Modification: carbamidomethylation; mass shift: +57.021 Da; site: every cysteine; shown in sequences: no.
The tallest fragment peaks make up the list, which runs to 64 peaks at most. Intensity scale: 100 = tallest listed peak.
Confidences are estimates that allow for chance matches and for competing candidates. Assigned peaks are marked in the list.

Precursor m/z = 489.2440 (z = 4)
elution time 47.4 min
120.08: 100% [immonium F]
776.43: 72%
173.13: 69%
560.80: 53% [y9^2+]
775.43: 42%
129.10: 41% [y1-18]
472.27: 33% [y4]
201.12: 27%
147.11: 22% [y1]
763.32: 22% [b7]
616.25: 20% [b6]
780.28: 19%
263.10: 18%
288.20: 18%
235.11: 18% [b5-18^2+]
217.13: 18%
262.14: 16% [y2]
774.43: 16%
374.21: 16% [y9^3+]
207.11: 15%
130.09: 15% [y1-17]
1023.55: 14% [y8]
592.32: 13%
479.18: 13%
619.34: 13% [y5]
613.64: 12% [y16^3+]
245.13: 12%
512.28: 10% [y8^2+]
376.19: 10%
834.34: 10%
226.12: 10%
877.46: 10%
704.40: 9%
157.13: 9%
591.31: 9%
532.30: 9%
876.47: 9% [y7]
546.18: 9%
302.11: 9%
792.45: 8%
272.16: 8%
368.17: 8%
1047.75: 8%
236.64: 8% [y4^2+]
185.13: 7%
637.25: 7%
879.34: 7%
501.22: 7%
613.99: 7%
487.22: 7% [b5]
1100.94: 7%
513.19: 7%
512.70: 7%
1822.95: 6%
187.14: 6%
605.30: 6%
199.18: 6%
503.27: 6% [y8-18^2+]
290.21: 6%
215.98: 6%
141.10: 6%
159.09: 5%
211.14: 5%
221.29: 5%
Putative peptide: N[Deamidated]GDKAEFAPFEKFPLDK
P(correct): 0.95
Formula: C91H132N20O28
Theoretical neutral mass: 1952.9520 Da
Error: -2.6 ppm
Intensity explained: 42%
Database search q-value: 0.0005
Neutral mass: 1952.947 Da

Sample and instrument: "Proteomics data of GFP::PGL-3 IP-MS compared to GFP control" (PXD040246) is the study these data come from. The sample comes from Caenorhabditis elegans. Conditions of this sample: material: embryos; treatment: heat stress (26 °C); extract: GFP-Trap immunoprecipitation. Protein digestion was performed with trypsin. Data were collected with HCD fragmentation on Orbitrap Exploris 480.